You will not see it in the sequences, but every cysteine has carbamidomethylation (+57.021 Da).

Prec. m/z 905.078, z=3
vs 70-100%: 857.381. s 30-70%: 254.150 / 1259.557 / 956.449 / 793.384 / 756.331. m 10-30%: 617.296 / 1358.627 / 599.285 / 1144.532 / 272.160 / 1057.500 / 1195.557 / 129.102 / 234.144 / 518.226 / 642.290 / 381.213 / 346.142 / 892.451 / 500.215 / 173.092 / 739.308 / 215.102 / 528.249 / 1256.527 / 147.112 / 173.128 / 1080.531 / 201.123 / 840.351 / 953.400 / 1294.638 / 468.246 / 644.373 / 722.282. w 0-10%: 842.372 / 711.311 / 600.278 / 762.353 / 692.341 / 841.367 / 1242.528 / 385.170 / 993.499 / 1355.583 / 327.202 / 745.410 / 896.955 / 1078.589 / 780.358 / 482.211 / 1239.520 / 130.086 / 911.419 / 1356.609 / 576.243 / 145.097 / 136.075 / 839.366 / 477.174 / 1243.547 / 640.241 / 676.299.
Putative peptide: ATVMDVYNSM[Oxidation]AGVVDSTVTNNM[Oxidation]FSK, 0.99
Bonds covered: 19 of 24 | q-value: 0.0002 | Precursor neutral mass: 2712.212 Da
Labelled peaks: 129.10: y1-H2O+, 130.09: y1-NH3+, 136.08: imm Y, 145.10: a2+, 147.11: y1+, 173.09: b2+, 173.13: TV-CO internal, 201.12: TV internal, 215.10: DV internal, 234.14: y2+, 254.15: b3-H2O+, 272.16: b3+, 327.20: AGVV internal, 346.14: VMD internal, 381.21: y3+, 477.17: TNNM[Oxidation] internal, 500.22: b5-H2O+, 518.23: b5+, 528.25: y4+, 599.29: b6-H2O+, 617.30: b6+, 642.29: y5+, 739.31: y6-NH3+, 756.33: y6+, 762.35: b7-H2O+, 780.36: b7+, 793.38: y15++, 839.37: y7-H2O+, 840.35: y7-NH3+, 857.38: y7+, 892.45: y8-CH4SO+, 956.45: y8+, 993.50: y9-CH4SO+, 1057.50: y9+, 1080.53: y10-CH4SO+, 1144.53: y10+, 1195.56: y11-CH4SO+, 1242.53: y11-NH3+, 1256.53: b12+, 1259.56: y11+, 1355.58: b13+, 1358.63: y12+

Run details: The protein sample was treated with trypsin for digestion. Spectra were acquired by HCD fragmentation.